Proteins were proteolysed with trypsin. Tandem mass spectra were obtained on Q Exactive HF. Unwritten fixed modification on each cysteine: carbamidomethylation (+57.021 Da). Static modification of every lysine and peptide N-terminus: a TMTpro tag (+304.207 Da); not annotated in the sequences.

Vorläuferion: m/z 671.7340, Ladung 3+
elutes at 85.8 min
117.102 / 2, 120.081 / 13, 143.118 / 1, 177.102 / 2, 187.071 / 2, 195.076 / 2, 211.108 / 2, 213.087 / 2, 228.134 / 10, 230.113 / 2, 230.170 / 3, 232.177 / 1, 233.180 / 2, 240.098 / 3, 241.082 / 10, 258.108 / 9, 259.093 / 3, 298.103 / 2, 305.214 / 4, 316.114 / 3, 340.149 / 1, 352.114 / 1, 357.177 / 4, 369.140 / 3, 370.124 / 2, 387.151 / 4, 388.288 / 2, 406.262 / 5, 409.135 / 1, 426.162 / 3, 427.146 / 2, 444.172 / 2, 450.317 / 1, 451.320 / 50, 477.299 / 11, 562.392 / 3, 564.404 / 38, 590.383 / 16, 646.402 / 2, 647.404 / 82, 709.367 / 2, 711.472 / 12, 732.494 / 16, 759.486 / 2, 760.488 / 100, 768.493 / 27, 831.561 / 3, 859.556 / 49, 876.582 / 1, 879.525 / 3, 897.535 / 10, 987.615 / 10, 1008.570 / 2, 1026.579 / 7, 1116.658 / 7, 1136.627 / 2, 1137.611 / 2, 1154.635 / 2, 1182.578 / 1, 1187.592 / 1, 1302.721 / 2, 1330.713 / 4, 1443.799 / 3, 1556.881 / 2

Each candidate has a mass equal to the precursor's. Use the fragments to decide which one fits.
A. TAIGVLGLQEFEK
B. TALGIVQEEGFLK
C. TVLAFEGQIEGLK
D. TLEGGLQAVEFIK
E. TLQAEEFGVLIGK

(B)

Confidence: 0.99
Fragment matches:
b(5) 760.49
b(4) 647.40
y(1) 451.32
b(6) 859.56
y(2) 564.40
y(4) 768.49
a(5) 732.49
b(3) 590.38
F immonium 120.08
y(3) 711.47
b(2) 477.30
b(7) 987.62
int VQ 228.13
y(5) 897.54
int EE-18 241.08
int QE 258.11
b(8) 1116.66
y(6) 1026.58
b(1) 406.26
cleaved tag 305.21
int VQE 357.18
int QEE 387.15
int QEE-18 369.14
int QE-18 240.10
y(5)-18 879.53
int EEG 316.11
a(3) 562.39
a(6) 831.56
int EE 259.09
int QE-28 230.11
b(10) 1302.72
y(7)-18 1136.63
int EG 187.07
y(7)-17 1137.61
int QEEG 444.17
y(7) 1154.64
y(6)-18 1008.57
int EEG-18 298.10